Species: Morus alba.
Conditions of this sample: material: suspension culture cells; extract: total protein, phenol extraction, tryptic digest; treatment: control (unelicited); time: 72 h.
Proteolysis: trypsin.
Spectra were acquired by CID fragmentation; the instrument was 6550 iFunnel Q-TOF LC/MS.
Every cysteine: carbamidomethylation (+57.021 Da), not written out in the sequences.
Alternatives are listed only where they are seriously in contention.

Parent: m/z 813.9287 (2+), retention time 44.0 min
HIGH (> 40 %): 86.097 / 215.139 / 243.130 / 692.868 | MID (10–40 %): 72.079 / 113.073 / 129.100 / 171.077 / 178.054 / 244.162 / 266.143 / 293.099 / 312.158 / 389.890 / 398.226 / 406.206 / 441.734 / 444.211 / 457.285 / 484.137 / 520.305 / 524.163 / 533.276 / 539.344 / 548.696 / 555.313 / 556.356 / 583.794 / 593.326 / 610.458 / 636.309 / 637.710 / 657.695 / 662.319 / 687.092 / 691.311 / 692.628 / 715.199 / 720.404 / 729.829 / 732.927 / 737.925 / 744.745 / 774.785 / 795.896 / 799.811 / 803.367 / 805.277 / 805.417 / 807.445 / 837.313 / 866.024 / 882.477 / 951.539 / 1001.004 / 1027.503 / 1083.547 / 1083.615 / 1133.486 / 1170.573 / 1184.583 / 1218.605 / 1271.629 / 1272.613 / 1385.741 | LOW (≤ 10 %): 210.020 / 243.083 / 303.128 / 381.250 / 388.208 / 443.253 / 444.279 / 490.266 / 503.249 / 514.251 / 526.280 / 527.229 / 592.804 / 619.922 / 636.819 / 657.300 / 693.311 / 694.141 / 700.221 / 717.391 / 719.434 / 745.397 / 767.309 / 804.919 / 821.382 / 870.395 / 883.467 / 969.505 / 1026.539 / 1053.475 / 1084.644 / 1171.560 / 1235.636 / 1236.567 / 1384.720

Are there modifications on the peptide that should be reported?
None to report.

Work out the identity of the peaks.
244.162 [y2 +PK]; 457.285 [y4 +GR]; 556.356 [y5 +V]; 882.477 [y7 +YY]; 441.734 [y7²⁺]; 969.505 [y8 +S]; 1026.539 [y9 +G]; 1083.547 [y10 +G]; 1184.583 [y11 +T]; 592.804 [y11²⁺]; 1271.629 [y12 +S]; 636.309 [y12²⁺]; 1384.720 [y13 +L]; 692.868 [y13²⁺]; 243.130 [b2 +LE]; 443.253 [b4 +LS]; 1170.573 [b11]; 129.100 [y1-H2O]; 533.276 [y10-H2O²⁺]; 583.794 [y11-H2O²⁺]; 526.280 [b5-H2O]; 1053.475 [b10-H2O]; 215.139 [a2]; 804.919 [precursor-H2O²⁺]; 805.417 [precursor-NH3²⁺]; 303.128 [int. STGG]; 72.079 [immonium V]; 86.097 [immonium L/I]

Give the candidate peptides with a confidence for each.
LELSTGGSYYVGRPK, very strong

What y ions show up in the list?
y2, y4, y5, y7, y8, y9, y10, y11, y12 and y13.